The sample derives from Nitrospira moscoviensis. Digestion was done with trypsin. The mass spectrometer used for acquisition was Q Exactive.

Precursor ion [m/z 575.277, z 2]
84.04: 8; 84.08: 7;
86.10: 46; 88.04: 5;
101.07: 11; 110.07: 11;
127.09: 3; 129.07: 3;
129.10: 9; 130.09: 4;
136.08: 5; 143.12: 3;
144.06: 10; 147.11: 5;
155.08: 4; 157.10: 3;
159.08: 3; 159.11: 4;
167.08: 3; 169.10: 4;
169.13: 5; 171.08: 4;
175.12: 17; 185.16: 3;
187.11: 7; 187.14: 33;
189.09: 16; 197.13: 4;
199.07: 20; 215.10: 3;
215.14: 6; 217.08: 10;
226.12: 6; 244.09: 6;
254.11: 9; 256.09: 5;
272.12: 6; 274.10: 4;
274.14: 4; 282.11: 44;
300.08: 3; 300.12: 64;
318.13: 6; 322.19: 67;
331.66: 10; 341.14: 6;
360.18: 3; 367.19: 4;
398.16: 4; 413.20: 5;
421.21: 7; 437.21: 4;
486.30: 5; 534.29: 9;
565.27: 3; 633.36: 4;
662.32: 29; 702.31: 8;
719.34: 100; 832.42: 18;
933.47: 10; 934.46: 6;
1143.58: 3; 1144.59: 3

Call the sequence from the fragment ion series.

The neutral mass of the precursor (m/z 575.277, 2+) is 1148.539 Da.

y ions, from the C-terminus, starting at water plus a proton (19.018):
y1 175.12: +156.10 = R
y2 322.19: +147.07 = F
y3 437.21: +115.02 = D
y4 565.27: +128.06 = Q
y5 662.32: +97.05 = P
y6 719.34: +57.02 = G
y7 832.42: +113.08 = L/I
y8 933.47: +101.05 = T
Mass difference, last y ion to MH+: 216.08 = tentatively C + L/I, or D + T, or E + S, order unknown

b ions, from the N-terminus, starting at a proton (1.007):
b2 217.08: +216.07 = tentatively D + T, or E + S, order unknown
b3 318.13: +101.05 = T

Together the steps give <216.07>TLGPQDFR, with each open stretch written as its mass. Mass does not tell L from I, so L stands for either.

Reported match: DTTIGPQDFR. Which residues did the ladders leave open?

216.07 Da is DT, whose residues add up to 216.075.
Its calculated mass is 1148.546 Da, and the precursor gives 1148.539.

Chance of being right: 99%
Fragment matches: 175.12 (y1) | 322.19 (y2) | 437.21 (y3) | 565.27 (y4) | 662.32 (y5) | 331.66 (y5++) | 719.34 (y6) | 360.18 (y6++) | 832.42 (y7) | 933.47 (y8) | 217.08 (b2) | 318.13 (b3) | 702.31 (y6-NH3) | 199.07 (b2-H2O) | 300.12 (b3-H2O) | 413.20 (b4-H2O) | 88.04 (a1) | 189.09 (a2) | 127.09 (GP-CO internal) | 155.08 (GP internal) | 187.14 (TI-CO internal) | 197.13 (TI-H2O internal) | 215.14 (TI internal) | 226.12 (PQ internal) | 244.09 (QD internal) | 341.14 (PQD internal) | 398.16 (GPQD internal) | 84.04 (immonium Q-NH3) | 86.10 (immonium L/I) | 101.07 (immonium Q)